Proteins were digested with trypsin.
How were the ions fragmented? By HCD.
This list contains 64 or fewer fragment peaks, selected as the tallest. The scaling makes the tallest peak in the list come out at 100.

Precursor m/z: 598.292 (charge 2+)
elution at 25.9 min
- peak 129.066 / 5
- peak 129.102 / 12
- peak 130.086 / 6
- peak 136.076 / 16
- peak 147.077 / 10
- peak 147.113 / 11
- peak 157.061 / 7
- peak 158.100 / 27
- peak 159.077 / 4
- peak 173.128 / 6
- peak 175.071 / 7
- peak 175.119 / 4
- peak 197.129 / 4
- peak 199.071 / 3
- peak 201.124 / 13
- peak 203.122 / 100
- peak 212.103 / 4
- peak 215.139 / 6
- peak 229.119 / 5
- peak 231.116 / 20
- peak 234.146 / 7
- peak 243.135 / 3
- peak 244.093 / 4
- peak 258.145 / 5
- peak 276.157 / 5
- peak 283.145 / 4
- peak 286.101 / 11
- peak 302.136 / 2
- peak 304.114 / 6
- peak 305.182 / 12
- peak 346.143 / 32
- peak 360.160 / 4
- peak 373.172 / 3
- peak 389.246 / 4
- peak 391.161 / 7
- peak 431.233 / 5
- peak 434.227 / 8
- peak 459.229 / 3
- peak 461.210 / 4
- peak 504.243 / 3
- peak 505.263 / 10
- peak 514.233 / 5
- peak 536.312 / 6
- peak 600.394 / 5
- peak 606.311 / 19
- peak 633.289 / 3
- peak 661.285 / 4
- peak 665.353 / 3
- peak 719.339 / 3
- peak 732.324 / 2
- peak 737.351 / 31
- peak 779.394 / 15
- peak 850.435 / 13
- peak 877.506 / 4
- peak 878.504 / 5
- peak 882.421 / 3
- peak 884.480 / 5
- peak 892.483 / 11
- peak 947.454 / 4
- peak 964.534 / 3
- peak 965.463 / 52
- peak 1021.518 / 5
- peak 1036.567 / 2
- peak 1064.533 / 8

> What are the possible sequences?
MVDIMTAEASK - secure, 99%

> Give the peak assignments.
[(129.102, "y1-H2O"), (130.086, "y1-NH3"), (147.113, "y1"), (159.077, "internal AS"), (201.124, "internal DI-CO"), (203.122, "a2"), (229.119, "internal DI"), (231.116, "b2"), (234.146, "y2"), (302.136, "internal TAE"), (305.182, "y3"), (346.143, "b3"), (360.160, "internal DIM"), (373.172, "internal TAEA"), (431.233, "a4"), (434.227, "y4"), (459.229, "b4"), (461.210, "internal DIMT"), (505.263, "y5"), (606.311, "y6"), (719.339, "y7-H2O"), (737.351, "y7"), (850.435, "y8"), (947.454, "y9-H2O"), (965.463, "y9"), (1064.533, "y10")]

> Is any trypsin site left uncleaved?
Zero missed sites.

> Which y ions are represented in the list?
y1, y2, y3, y4, y5, y6, y7, y8, y9 and y10.